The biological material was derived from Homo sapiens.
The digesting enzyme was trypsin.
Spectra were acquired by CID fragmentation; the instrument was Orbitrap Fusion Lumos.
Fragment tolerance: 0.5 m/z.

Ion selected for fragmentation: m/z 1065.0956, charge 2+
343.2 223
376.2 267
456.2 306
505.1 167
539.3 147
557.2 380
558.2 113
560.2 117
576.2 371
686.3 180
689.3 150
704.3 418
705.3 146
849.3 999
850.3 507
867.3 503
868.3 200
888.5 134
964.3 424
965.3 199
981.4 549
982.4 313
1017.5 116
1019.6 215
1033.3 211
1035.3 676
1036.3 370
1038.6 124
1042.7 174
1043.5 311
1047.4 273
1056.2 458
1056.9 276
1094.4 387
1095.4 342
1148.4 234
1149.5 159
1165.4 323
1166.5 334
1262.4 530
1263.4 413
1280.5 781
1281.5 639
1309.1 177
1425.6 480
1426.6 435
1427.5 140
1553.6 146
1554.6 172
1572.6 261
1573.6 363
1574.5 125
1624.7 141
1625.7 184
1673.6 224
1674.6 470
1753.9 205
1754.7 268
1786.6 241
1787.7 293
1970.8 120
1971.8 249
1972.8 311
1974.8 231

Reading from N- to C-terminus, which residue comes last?
Lysine (K)

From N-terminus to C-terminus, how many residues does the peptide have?
14 amino acid residues.

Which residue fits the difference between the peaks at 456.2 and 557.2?
That is a gap of 101.0, so it matches threonine (T) (residue mass 101.0).

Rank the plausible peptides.
(+229.16)-LLTFYNLADC(+57.02)IAEK(+229.16), probability 0.99

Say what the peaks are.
{"343.2": "b_1+", "376.2": "y_1+", "456.2": "b_2+", "505.1": "y_2+", "539.3": "b_3-H2O+", "557.2": "b_3+", "558.2": "b_3+ isotope", "576.2": "y_3+", "686.3": "b_4-H2O+", "689.3": "y_4+", "704.3": "b_4+", "705.3": "b_4+ isotope", "849.3": "y_5+", "850.3": "y_5+ isotope", "867.3": "b_5+", "868.3": "b_5+ isotope", "964.3": "y_6+", "965.3": "y_6+ isotope", "981.4": "b_6+", "982.4": "b_6+ isotope", "1035.3": "y_7+", "1036.3": "y_7+ isotope", "1056.2": "prec-H2O++", "1056.9": "prec-NH3++", "1094.4": "b_7+", "1148.4": "y_8+", "1149.5": "y_8+ isotope", "1165.4": "b_8+", "1262.4": "y_9+", "1263.4": "y_9+ isotope", "1280.5": "b_9+", "1281.5": "b_9+ isotope", "1425.6": "y_10+", "1426.6": "y_10+ isotope", "1553.6": "b_11+", "1554.6": "y_11-H2O+", "1572.6": "y_11+", "1624.7": "b_12+", "1673.6": "y_12+", "1753.9": "b_13+", "1754.7": "b_13+ isotope"}